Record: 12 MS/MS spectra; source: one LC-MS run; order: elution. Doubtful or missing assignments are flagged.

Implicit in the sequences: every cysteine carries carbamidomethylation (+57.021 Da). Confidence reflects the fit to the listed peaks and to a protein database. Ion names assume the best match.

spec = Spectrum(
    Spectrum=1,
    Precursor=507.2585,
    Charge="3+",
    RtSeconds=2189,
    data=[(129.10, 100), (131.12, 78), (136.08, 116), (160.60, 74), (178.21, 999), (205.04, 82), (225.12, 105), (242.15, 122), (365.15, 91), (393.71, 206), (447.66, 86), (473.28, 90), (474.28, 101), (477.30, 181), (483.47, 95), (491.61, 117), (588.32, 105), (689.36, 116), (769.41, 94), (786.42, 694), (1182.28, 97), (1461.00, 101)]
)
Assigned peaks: 474.28 = y3; 588.32 = y4; 689.36 = y5; 786.42 = y6; 393.71 = y6²⁺; 242.15 = b2; 225.12 = b2-NH3; 365.15 = int(NSY); 136.08 = immonium Y
Peptide candidates:
#1 LQNSYQPTNK(+114.04)GR (90%)
Intensity explained: 43%
Measured neutral mass: 1518.754 Da
Order not fixed by the main ion series: L1-Q2, N3-Q6, K10-R12

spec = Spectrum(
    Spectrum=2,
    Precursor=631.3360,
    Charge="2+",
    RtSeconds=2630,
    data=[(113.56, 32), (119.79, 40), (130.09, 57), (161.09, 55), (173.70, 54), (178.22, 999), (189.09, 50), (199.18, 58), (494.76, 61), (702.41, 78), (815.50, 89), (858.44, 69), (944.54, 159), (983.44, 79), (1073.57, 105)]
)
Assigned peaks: 702.41 = y5; 815.50 = y6; 944.54 = y7; 1073.57 = y8; 189.09 = b2; 130.09 = y1-NH3; 161.09 = a2
Peptide candidates:
#1 TSEEIEK(+114.04)LAK (85%)
Intensity explained: 30%
Measured neutral mass: 1260.657 Da
Order not fixed by the main ion series: T1-S2, E6-K10

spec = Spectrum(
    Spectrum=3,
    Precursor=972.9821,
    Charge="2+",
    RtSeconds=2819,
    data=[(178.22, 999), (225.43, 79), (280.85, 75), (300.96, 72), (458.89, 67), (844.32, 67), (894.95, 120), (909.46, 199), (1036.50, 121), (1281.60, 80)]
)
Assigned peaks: 909.46 = y9; 1281.60 = y12; 894.95 = y15²⁺; 1036.50 = b8
Peptide candidates:
#1 GVHQK(+114.04)EGWPSSAYGVTK (60%)
Measured neutral mass: 1943.950 Da

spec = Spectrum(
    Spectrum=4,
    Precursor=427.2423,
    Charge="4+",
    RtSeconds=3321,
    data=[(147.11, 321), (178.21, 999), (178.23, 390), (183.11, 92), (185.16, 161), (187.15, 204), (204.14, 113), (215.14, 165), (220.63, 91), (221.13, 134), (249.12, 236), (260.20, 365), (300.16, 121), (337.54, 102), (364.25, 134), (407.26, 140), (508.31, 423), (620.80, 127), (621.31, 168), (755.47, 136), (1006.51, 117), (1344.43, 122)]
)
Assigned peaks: 147.11 = y1; 260.20 = y2; 407.26 = y3; 204.14 = y3²⁺; 508.31 = y4; 300.16 = b2; 755.47 = b6
Peptide candidates:
#1 K(+114.04)GKLTLEDQATFIK (60%)
#2 KGK(+114.04)LTLEDQATFIK (30%)
Measured neutral mass: 1704.940 Da

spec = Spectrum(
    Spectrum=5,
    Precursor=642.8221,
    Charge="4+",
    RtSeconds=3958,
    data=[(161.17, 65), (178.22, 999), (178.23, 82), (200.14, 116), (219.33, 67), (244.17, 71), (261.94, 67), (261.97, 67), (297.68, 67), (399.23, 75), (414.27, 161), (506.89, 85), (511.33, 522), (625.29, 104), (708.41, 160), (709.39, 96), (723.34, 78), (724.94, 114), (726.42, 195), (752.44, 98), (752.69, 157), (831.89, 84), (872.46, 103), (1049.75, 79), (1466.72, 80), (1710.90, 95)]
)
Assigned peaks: 414.27 = y4; 511.33 = y5; 726.42 = y7; 723.34 = b11²⁺; 297.68 = y6-H2O²⁺; 708.41 = y7-H2O; 709.39 = y7-NH3; 872.46 = y8-NH3; 831.89 = b13-NH3²⁺
Peptide candidates:
#1 LKEIEK(+114.04)QDDMTSFYNTPPLGK (45%)
#2 LK(+114.04)EIEKQDDMTSFYNTPPLGK (15%)
Measured neutral mass: 2567.259 Da

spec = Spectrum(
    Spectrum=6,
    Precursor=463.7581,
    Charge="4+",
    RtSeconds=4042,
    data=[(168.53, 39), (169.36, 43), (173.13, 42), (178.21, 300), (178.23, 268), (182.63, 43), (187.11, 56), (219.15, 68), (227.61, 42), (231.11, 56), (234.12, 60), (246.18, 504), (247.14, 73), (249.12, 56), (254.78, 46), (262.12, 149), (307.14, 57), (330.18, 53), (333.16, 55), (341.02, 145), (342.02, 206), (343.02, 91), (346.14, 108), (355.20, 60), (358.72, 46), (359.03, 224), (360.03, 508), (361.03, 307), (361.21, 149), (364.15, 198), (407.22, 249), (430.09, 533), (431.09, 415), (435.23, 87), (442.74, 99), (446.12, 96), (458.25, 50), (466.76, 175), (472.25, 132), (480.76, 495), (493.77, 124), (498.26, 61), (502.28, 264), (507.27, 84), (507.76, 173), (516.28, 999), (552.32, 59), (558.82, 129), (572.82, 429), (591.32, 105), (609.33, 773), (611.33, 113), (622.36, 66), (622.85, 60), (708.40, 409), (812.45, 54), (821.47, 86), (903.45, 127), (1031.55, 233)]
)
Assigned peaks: 246.18 = y2; 361.21 = y3; 609.33 = y5; 708.40 = y6; 821.47 = y7; 552.32 = b5; 407.22 = b7²⁺; 480.76 = b8²⁺; 1031.55 = b9; 516.28 = b9²⁺; 572.82 = b10²⁺; 622.36 = b11²⁺; 591.32 = y5-H2O; 472.25 = b8-NH3²⁺; 507.27 = b9-H2O²⁺; 507.76 = b9-NH3²⁺; 219.15 = int(VF-CO); 231.11 = int(FT-H2O); 234.12 = int(FN-CO); 247.14 = int(VF); 249.12 = int(FT); 262.12 = int(FN); 333.16 = int(NFA); 346.14 = int(FTD-H2O); 364.15 = int(FTD)
Peptide candidates:
#1 KKGTHFNFAIVFTDVK (99%)
Intensity explained: 54%
Measured neutral mass: 1851.003 Da
Order not fixed by the main ion series: K1-H5, F6-N7, F12-T13, V15-K16

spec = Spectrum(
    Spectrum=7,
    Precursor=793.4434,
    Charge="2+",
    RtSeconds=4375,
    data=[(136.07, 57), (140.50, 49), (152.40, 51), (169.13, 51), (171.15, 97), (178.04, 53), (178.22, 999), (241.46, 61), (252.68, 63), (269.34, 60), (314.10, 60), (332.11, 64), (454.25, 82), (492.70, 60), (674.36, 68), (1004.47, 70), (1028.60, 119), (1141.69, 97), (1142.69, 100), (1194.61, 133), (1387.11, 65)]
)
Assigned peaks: 1028.60 = y8; 1141.69 = y9; 332.11 = b3; 314.10 = b3-H2O; 1142.69 = y9 M+1
Peptide candidates:
#1 EDSILDQK(+114.04)VALLK (80%)
#2 EDSILDQKVALLK(+114.04) (10%)
Measured neutral mass: 1584.872 Da

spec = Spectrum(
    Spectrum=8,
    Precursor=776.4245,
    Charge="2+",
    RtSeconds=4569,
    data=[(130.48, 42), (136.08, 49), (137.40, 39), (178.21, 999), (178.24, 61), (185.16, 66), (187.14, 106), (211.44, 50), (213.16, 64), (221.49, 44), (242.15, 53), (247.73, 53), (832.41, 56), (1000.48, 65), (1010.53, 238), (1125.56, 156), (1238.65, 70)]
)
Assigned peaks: 1010.53 = y7; 1125.56 = y8; 1238.65 = y9; 213.16 = b2; 185.16 = a2
Peptide candidates:
#1 VLTIDPTEFK(+114.04)FK (80%)
#2 VLTIDPTEFKFK(+114.04) (10%)
Measured neutral mass: 1550.834 Da

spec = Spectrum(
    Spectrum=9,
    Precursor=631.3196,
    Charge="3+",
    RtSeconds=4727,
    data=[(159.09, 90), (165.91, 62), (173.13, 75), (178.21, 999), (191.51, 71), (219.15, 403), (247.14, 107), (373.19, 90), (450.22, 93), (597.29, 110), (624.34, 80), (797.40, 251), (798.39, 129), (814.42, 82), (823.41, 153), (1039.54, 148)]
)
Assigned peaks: 450.22 = y4; 597.29 = y5; 797.40 = y7; 1039.54 = y8; 823.41 = y14²⁺; 247.14 = b2; 219.15 = a2
Peptide candidates:
#1 FVFGSESVK(+114.04)SIFSSEK (90%)
Intensity explained: 43%
Measured neutral mass: 1890.937 Da
Order not fixed by the main ion series: F1-V2, F3-V8, S10-I11, S13-K16

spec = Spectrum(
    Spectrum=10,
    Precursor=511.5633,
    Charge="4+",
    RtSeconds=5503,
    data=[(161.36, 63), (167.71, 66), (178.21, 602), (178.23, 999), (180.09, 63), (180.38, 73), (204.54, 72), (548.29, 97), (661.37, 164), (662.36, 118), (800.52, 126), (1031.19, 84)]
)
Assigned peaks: 800.52 = y8; 548.29 = b6; 661.37 = b7
Peptide candidates:
#1 KGAAYGLAGLVK(+114.04)GLGILSLK (60%)
Measured neutral mass: 2042.224 Da

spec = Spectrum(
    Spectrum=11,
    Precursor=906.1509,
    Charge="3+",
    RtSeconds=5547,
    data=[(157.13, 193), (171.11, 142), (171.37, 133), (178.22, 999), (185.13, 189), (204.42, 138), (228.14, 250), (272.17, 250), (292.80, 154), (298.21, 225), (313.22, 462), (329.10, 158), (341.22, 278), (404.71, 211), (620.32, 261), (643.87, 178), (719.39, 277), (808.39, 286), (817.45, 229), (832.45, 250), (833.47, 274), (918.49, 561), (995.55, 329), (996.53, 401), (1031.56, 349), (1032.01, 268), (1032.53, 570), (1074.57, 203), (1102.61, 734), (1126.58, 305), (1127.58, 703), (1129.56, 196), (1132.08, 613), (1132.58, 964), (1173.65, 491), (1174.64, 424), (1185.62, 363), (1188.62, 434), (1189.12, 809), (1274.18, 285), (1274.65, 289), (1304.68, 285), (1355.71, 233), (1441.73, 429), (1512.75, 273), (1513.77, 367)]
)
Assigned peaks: 817.45 = y7; 918.49 = y8; 1031.56 = y9; 1102.61 = y10; 1173.65 = y11; 1304.68 = y12; 1032.01 = y17²⁺; 1132.08 = y19²⁺; 1188.62 = y20²⁺; 171.11 = b2; 228.14 = b3; 341.22 = b4; 313.22 = a4; 1132.58 = y19²⁺ M+1; 1189.12 = y20²⁺ M+1
Peptide candidates:
#1 GLGILSLK(+114.04)QQEMMAALTDAIQDKK (90%)
Intensity explained: 42%
Measured neutral mass: 2715.431 Da
Order not fixed by the main ion series: G1-L2, S6-L7, K8-M12, D18-K24

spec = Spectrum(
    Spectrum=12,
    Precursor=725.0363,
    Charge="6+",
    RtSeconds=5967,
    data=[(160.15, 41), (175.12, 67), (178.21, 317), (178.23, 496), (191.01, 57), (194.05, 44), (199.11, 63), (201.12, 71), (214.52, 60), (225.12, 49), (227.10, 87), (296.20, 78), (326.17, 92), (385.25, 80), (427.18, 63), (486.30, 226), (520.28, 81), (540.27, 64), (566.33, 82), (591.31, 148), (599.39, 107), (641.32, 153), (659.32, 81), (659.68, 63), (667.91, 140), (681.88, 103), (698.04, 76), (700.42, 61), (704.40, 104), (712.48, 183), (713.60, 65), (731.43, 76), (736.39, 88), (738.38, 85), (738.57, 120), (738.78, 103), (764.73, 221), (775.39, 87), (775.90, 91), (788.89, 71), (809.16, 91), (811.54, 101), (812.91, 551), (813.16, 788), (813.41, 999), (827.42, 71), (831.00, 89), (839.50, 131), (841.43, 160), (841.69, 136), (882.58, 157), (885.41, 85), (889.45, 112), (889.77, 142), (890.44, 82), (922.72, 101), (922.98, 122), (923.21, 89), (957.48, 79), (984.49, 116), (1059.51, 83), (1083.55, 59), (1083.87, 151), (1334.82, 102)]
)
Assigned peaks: 175.12 = y1; 520.28 = y4; 591.31 = y5; 704.40 = y6; 566.33 = y10²⁺; 775.39 = y14²⁺; 1083.55 = y29³⁺; 659.32 = b6; 885.41 = b8; 984.49 = b9; 225.12 = b2-H2O; 427.18 = b4-H2O; 540.27 = b5-H2O; 641.32 = b6-H2O; 775.90 = y14²⁺ M+1
Peptide candidates:
#1 ELDSITPEVLPGWKGMSVSDLADK(+114.04)LSTDDLNSLIAHAHR (50%)
#2 ELDSITPEVLPGWK(+114.04)GMSVSDLADKLSTDDLNSLIAHAHR (40%)
Measured neutral mass: 4344.174 Da

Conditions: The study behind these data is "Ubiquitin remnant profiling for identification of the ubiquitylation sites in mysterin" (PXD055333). Sample species: Homo sapiens. Digestion enzyme: trypsin. Instrument used: Orbitrap Fusion Lumos. Fragmentation used: HCD.